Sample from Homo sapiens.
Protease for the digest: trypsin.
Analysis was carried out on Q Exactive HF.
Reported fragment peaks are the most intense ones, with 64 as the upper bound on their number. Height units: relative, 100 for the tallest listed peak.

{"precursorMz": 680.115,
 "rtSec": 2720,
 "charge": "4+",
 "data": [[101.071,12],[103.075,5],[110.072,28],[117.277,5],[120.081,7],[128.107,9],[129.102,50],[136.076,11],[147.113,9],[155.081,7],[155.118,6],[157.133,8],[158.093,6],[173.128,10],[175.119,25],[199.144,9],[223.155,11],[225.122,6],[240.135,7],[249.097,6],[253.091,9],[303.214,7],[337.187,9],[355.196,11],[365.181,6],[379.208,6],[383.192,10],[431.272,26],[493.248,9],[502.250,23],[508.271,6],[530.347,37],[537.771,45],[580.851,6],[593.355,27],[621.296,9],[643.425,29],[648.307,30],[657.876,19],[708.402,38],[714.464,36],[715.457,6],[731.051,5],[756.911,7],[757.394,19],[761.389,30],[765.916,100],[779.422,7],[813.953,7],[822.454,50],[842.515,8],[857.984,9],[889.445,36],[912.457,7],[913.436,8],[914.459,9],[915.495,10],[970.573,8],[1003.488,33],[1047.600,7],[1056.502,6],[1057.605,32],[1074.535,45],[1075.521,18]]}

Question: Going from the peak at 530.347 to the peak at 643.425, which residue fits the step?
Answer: The gap is 113.078, which matches leucine or isoleucine (L/I), residue mass 113.084.

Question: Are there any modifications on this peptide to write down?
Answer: Yes, record cyclisation to pyroglutamate on the N-terminus.

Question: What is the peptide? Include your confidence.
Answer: [Gln->pyro-Glu]-QASIQHIQNAIDTEKSQQALVQKR
Chance of being right: 99%
Close rivals: none found

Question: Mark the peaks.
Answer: 101.071 = imm(Q) | 110.072 = imm(H) | 155.081 = a2 | 158.093 = y1-17 | 175.119 = y1 | 303.214 = y2 | 355.196 = a4 | 365.181 = b4-18 | 379.208 = int. IQH | 383.192 = b4 | 431.272 = y3 | 493.248 = b5-18 | 502.250 = b9^2 | 530.347 = y4 | 537.771 = b10^2 | 593.355 = y10^2 | 643.425 = y5 | 648.307 = b6 | 657.876 = y11^2 | 708.402 = y12^2 | 714.464 = y6 | 756.911 = y13-18^2 | 757.394 = y13-17^2 | 761.389 = b7 | 765.916 = y13^2 | 813.953 = y14-17^2 | 822.454 = y14^2 | 842.515 = y7 | 857.984 = y15^2 | 889.445 = b8 | 970.573 = y8 | 1003.488 = b9 | 1056.502 = b10-18 | 1057.605 = y9 | 1074.535 = b10

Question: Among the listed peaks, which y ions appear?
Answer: y1, y2, y3, y4, y5, y6, y7, y8, y9, y10, y11, y12, y13, y14 and y15.

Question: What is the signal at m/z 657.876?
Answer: The peak at m/z 657.876 belongs to y11^2, i.e. the last 11 residues (EKSQQALVQKR), charge 2+.